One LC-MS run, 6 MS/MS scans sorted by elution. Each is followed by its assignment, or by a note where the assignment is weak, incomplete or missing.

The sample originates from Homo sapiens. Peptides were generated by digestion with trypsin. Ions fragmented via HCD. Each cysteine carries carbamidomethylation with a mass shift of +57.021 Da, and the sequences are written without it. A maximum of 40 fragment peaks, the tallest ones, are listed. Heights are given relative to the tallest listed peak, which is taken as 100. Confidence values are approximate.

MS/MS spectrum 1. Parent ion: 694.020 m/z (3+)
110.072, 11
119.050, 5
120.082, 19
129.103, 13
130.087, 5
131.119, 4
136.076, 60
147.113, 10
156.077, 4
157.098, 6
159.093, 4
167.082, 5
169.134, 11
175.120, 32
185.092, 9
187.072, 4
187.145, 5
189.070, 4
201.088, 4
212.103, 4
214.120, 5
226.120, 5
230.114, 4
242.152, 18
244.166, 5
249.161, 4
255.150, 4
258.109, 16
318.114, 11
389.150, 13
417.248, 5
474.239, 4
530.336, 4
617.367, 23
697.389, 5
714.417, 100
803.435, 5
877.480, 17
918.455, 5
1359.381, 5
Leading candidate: MGEAIETTQQLYPSLLER at M+1
Estimated confidence: 85%
Runners-up: anything else (15%)
Peak labels:
- Y immonium, 136.076
- int PS-CO, 157.098
- int PS-H2O, 167.082
- y1, 175.120
- int PS, 185.092
- int GE, 187.072
- b2, 189.070
- int EA, 201.088
- int TQ-H2O, 212.103
- int TQ, 230.114
- int QL, 242.152
- int GEA, 258.109
- b3, 318.114
- b4, 389.150
- y3, 417.248
- y4, 530.336
- y5, 617.367
- y6-NH3, 697.389
- y6, 714.417
- y7, 877.480

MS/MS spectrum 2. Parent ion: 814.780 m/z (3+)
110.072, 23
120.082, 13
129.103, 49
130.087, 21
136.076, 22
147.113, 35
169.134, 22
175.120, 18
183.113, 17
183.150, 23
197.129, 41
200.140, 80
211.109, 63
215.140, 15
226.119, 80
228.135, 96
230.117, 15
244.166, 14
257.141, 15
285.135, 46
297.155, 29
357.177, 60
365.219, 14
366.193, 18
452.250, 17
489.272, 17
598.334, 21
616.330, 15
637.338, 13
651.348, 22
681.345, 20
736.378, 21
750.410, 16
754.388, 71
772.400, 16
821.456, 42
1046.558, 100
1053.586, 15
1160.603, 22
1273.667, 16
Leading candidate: HFVTISSPLATQIPQAVGAAYAAK at M+1
Estimated confidence: 90%
Peak labels:
- H immonium, 110.072
- F immonium, 120.082
- y1-H2O, 129.103
- y1-NH3, 130.087
- Y immonium, 136.076
- y1, 147.113
- int TI-H2O, 197.129
- y2-H2O, 200.140
- int TI, 215.140
- int PQ, 226.119
- int AVG, 228.135
- a2, 257.141
- b2, 285.135
- int PQA, 297.155
- b3-H2O, 366.193
- y4, 452.250
- b5, 598.334
- y7, 651.348
- y8, 750.410
- b7-H2O, 754.388
- b7, 772.400
- y9, 821.456
- y11, 1046.558
- b10, 1053.586

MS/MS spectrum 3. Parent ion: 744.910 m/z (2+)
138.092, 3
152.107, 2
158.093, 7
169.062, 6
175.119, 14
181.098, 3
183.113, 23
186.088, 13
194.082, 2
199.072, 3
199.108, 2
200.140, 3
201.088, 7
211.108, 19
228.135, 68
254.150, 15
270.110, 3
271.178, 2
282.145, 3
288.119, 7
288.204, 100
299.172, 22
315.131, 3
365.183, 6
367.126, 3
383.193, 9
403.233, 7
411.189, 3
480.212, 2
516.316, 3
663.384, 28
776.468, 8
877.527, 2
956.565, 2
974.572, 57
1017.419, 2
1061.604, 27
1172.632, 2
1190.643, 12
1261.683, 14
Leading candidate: LNAESPTIFIDLR
Estimated confidence: 99%
Peak labels:
- y1-NH3, 158.093
- y1, 175.119
- int PT-H2O, 181.098
- int NA, 186.088
- int PT, 199.108
- a2, 200.140
- int AE, 201.088
- b2-NH3, 211.108
- b2, 228.135
- int AES-H2O, 270.110
- a3, 271.178
- b3-NH3, 282.145
- int AES, 288.119
- y2, 288.204
- b3, 299.172
- int NAE, 315.131
- y3, 403.233
- b4-NH3, 411.189
- y4, 516.316
- y5, 663.384
- y6, 776.468
- y8-H2O, 956.565
- y8, 974.572
- y9, 1061.604
- y10-H2O, 1172.632
- y10, 1190.643
- y11, 1261.683

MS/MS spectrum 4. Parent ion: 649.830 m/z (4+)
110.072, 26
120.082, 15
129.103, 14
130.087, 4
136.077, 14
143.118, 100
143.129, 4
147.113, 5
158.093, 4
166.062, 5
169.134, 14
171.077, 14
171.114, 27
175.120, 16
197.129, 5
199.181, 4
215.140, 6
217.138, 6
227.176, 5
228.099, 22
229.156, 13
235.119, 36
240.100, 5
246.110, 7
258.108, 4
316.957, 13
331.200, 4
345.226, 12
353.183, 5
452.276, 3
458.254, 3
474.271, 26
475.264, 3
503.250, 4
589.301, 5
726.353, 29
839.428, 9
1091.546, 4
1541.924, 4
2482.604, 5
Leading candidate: AVSTGLPHMIQELQN(+0.98)HIHDEGLR
Estimated confidence: 70%
Runners-up: AVSTGLPHMIQELQ(+0.98)NHIHDEGLR (10%); AVSTGLPHMIQ(+0.98)ELQNHIHDEGLR (10%)
Peak labels for the leading candidate:
- H immonium, 110.072
- a2, 143.118
- y1-NH3, 158.093
- b2, 171.114
- y1, 175.120
- int STG-H2O, 228.099
- int PH, 235.119
- int QE-H2O, 240.100
- int STG, 246.110
- int QE, 258.108
- y3, 345.226
- y4, 474.271
- y5, 589.301
- y6, 726.353
- y7, 839.428

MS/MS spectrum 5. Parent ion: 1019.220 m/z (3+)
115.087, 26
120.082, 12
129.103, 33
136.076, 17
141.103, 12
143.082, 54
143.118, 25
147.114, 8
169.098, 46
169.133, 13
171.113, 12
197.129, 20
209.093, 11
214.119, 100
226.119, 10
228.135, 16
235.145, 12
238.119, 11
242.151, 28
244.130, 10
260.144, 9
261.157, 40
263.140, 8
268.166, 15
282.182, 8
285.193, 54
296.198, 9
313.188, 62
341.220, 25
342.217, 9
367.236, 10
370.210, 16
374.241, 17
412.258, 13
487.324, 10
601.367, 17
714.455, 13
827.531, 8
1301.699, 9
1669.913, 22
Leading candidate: AAAVVGINSETIMKPASISEEELLNLINK at M+1
Estimated confidence: 85%
Runners-up: anything else (15%)
Peak labels:
- a2, 115.087
- y1-H2O, 129.103
- int PA-CO, 141.103
- b2, 143.082
- int AV-CO, 143.118
- y1, 147.114
- int PA, 169.098
- int AV, 171.113
- b3, 214.119
- int IN, 228.135
- int AAV, 242.151
- y2-NH3, 244.130
- int MK, 260.144
- y2, 261.157
- a4, 285.193
- b4, 313.188
- int LLN, 341.220
- y3, 374.241
- b5, 412.258
- y4, 487.324
- y5, 601.367
- y6, 714.455
- y7, 827.531
- y11, 1301.699
- y15, 1669.913

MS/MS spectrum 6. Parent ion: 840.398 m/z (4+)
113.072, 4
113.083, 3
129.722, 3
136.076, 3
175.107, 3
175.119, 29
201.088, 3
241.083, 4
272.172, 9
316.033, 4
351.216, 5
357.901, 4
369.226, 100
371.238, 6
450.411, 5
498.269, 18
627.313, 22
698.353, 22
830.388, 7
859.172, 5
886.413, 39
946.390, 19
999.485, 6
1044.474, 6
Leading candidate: DASSQEGRDPGRPFESSGEVSALLGMAEEPPR
Estimated confidence: 90%
Peak labels:
- y1, 175.119
- int AE, 201.088
- y2, 272.172
- y3-H2O, 351.216
- y3, 369.226
- y4, 498.269
- y5, 627.313
- y6, 698.353
- y8, 886.413
- b9, 946.390